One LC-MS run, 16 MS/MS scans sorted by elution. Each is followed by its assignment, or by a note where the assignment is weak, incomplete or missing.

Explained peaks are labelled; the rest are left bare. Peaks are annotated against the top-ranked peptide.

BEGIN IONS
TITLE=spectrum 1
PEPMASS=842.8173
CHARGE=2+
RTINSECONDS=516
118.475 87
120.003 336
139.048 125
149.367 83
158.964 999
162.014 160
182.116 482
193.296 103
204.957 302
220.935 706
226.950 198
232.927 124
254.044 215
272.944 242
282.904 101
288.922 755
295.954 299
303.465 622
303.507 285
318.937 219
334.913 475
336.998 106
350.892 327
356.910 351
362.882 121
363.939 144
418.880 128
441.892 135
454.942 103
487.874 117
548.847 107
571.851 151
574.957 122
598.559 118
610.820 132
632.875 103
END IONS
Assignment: no reliable match

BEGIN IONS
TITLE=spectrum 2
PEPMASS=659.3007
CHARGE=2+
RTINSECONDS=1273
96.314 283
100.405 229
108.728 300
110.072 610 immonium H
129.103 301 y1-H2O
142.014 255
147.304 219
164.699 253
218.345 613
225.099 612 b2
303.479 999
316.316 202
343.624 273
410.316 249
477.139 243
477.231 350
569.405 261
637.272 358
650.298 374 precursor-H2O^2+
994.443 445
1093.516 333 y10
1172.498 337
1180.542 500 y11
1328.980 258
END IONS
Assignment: HSLAAC[+58.0055]C[+58.0055]AANLK
Estimated confidence: tentative, 50%

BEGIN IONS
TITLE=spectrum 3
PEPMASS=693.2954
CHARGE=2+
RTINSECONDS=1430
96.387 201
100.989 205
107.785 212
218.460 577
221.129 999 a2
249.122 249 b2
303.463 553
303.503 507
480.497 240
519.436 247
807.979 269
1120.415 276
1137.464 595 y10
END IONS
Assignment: TFDNSNTNTEDK
Estimated confidence: tentative, 60%

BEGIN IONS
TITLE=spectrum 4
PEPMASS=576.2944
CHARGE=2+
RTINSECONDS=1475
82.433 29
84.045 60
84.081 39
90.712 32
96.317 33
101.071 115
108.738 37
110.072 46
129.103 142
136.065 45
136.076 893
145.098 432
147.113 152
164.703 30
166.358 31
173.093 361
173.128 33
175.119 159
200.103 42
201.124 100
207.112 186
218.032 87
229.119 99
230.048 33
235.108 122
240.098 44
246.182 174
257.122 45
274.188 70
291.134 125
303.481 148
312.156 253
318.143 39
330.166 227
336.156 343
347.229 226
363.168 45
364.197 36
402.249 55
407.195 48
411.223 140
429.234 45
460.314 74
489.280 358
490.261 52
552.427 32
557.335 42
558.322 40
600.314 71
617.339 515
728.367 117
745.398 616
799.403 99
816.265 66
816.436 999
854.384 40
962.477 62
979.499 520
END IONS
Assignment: no peptide assigned

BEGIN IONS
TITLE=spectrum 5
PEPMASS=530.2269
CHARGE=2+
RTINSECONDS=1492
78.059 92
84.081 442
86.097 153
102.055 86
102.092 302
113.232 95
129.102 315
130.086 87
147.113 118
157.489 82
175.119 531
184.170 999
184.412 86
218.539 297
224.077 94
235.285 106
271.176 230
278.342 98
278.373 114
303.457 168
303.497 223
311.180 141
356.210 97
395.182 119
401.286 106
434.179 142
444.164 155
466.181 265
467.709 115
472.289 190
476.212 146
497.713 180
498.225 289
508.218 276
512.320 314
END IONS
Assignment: unassigned

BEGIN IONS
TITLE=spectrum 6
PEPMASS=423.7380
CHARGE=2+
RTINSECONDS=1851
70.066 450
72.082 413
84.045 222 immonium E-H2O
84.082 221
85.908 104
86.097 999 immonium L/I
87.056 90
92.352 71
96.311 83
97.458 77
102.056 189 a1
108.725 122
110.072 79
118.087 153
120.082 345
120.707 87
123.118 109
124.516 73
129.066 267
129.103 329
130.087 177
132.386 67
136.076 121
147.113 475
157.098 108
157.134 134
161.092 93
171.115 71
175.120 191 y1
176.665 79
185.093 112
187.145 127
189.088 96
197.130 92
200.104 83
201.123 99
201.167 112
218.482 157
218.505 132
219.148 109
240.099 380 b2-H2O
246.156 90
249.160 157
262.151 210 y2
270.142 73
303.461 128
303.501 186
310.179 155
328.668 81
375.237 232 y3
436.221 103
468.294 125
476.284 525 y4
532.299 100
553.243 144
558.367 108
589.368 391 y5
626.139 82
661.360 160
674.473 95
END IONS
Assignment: EQLTLSR
Estimated confidence: tentative, 45%
Alternative assignments: EQITLSR (tentative, 45%)
The sequence fits with Ile and with Leu.

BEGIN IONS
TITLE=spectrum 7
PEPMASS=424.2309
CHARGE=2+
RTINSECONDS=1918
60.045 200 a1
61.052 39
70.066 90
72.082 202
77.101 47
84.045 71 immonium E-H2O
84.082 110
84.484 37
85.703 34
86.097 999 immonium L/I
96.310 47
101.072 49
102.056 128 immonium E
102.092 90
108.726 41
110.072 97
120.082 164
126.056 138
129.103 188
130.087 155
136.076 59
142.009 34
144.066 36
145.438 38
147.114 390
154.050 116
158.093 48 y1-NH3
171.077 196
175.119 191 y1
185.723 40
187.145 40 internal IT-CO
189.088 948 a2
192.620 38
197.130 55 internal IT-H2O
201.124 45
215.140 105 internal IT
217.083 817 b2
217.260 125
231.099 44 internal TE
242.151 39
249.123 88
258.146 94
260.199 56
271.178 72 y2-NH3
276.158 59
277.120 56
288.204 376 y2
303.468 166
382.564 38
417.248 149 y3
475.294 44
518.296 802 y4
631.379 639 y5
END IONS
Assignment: SEITELR
Estimated confidence: good, 90%
Monoisotopic mass: 846.4447 Da
Precursor error: +3.0 ppm
Bonds covered: 5 of 6
Protein: Keratin, type I cytoskeletal 10 (KRT10, P13645)
Location: 363-369
Order not shown by the fragments: S1-E2

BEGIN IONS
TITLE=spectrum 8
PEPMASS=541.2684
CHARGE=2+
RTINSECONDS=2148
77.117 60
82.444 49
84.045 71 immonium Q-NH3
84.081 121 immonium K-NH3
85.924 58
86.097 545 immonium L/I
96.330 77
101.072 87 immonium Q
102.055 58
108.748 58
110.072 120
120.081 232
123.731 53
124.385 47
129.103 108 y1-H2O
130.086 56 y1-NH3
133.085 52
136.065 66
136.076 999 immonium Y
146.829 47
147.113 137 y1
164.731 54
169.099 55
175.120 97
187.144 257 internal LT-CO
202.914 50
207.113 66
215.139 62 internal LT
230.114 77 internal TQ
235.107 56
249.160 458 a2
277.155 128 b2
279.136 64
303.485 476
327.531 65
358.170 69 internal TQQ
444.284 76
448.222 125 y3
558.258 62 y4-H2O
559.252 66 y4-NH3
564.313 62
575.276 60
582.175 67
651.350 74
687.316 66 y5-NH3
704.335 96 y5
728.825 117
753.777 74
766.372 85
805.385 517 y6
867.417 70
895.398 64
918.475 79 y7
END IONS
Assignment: YLTQQWDK
Estimated confidence: good, 90%
Monoisotopic mass: 1080.5240 Da
Precursor error: -1.6 ppm
Bonds covered: 5 of 7
Protein: DET1- and DDB1-associated protein 1 (CG6537, Q8IP73)
Location: 60-67
Order not shown by the fragments: W6-D7

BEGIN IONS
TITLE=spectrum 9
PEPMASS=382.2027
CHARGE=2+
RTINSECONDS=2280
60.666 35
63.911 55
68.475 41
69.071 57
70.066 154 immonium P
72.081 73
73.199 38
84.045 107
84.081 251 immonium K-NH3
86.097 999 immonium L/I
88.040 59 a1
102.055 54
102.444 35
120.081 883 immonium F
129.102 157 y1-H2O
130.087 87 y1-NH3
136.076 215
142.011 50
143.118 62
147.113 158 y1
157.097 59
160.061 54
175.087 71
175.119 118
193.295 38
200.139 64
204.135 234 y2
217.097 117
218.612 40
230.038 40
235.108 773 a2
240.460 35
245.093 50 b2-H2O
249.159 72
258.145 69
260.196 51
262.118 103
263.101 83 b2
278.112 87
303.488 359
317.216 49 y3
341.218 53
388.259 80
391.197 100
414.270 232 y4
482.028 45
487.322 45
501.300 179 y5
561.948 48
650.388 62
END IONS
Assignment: DFSPLGK
Estimated confidence: good, 85%
Monoisotopic mass: 762.3912 Da
Precursor error: -0.5 ppm
Bonds covered: 5 of 6
Order not shown by the fragments: D1-F2

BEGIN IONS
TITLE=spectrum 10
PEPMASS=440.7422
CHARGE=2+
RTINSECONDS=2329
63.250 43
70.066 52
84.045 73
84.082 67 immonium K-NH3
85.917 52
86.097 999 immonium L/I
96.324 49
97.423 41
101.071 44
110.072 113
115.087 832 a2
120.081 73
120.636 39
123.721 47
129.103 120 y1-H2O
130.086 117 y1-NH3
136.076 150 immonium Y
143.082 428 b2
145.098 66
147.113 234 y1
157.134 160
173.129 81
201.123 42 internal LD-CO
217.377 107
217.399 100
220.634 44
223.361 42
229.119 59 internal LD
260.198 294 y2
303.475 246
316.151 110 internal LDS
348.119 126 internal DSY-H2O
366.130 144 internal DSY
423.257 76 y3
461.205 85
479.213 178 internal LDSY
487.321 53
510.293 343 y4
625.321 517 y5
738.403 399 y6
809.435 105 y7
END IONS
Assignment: AALDSYIK
Estimated confidence: good, 90%
Monoisotopic mass: 879.4702 Da
Precursor error: -0.4 ppm
Bonds covered: 7 of 7
Order not shown by the fragments: none

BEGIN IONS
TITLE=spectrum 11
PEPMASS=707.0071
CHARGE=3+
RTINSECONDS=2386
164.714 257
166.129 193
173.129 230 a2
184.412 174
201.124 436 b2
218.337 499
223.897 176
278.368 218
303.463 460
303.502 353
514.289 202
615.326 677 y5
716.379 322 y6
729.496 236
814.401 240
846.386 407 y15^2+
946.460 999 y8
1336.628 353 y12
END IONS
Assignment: LSINPEESM[Oxidation]GVTETPAHYK
Estimated confidence: good, 90%
Monoisotopic mass: 2117.9939 Da
Precursor error: +2.6 ppm
Bonds covered: 6 of 18
Protein: Cell division cycle 5, isoform A (Cdc5, Q9W0R0)
Location: 451-469
Order not shown by the fragments: L1-S2, I3-N4, P5-E7, S8-V11, T12-E13, P15-K19

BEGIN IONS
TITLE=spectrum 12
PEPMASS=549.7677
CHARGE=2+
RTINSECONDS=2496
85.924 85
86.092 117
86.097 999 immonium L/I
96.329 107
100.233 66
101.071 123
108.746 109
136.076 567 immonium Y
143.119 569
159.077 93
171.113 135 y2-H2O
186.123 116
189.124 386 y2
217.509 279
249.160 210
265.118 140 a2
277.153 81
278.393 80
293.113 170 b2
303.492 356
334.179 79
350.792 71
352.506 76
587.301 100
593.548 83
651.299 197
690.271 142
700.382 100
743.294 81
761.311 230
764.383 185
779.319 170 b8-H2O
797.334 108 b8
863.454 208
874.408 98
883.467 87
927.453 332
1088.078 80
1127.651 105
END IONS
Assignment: YESSTASALVA
Estimated confidence: fair, 65%

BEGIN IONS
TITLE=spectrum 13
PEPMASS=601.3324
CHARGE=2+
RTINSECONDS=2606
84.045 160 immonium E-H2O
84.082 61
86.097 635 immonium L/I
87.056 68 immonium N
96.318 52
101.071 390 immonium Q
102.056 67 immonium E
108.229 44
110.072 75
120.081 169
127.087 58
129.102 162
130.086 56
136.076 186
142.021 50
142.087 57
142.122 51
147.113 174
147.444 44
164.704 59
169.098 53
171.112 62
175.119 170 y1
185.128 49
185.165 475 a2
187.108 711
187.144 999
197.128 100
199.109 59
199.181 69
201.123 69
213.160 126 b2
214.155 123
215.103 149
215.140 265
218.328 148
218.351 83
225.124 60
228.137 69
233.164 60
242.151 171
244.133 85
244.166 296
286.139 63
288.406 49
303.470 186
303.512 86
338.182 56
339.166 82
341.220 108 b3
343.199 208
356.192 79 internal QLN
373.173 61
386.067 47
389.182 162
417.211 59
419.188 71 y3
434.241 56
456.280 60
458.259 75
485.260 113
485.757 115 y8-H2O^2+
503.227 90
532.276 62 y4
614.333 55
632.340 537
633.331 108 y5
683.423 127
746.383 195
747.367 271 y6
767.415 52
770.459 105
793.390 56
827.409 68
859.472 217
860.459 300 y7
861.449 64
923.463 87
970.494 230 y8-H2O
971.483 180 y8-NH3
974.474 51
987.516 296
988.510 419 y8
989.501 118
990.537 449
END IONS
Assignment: VIQLNTLEDR at M+1
Estimated confidence: good, 90%
Monoisotopic mass: 1199.6510 Da
Bonds covered: 7 of 9
Order not shown by the fragments: V1-I2, E8-D9

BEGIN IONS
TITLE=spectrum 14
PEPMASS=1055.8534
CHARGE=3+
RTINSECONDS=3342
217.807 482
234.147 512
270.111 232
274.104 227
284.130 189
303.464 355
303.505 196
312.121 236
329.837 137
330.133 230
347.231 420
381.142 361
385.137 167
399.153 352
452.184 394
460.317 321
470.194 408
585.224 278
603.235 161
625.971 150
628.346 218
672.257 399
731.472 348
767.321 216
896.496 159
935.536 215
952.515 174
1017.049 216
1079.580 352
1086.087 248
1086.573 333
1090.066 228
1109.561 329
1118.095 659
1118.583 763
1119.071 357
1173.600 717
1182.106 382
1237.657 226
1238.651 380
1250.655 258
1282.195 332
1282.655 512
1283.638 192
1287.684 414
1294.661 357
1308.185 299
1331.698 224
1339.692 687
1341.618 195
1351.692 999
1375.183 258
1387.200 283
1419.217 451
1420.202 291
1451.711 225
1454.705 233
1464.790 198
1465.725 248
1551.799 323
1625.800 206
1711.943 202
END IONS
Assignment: not identified

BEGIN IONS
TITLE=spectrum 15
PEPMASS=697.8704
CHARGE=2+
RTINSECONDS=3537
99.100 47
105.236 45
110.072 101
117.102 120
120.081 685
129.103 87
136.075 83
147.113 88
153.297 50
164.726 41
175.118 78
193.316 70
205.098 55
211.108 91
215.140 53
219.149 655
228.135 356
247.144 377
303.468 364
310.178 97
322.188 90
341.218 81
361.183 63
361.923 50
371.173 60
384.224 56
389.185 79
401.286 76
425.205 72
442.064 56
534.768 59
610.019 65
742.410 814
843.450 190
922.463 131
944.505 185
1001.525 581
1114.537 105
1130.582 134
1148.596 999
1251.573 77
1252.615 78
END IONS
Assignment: unknown

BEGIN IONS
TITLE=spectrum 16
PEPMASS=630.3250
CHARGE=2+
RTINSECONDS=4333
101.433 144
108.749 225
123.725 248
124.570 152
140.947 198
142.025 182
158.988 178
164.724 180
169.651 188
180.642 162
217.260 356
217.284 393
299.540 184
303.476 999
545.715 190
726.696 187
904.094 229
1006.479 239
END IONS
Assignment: no reliable match

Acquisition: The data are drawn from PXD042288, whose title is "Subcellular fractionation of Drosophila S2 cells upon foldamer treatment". Biological source: Drosophila melanogaster. Experimental condition: material: cultured cells; medium: Schneider's Drosophila medium; time: 48 h. Proteins were subjected to digestion with trypsin. Instrument and fragmentation method: Q Exactive HF, HCD.